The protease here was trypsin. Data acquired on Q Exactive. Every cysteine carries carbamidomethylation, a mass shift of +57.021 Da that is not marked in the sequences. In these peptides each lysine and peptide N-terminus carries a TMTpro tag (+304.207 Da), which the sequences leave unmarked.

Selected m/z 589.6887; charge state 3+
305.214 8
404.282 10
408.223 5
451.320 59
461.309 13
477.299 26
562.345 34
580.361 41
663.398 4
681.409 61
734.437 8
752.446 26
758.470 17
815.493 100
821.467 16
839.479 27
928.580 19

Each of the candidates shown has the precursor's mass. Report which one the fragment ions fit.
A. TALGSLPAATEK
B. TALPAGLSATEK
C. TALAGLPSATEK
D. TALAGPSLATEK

Choice B, TALPAGLSATEK. b and y ion matches: 6 for A, 9 for B, 7 for C and 6 for D.

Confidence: confident
Fragment ions:
305.214 tag ion
451.320 y1
477.299 b2
562.345 y2-18
580.361 y2
663.398 y3-18
681.409 y3
734.437 y4-18
752.446 y4
758.470 b5
815.493 b6
821.467 y5-18
839.479 y5
928.580 b7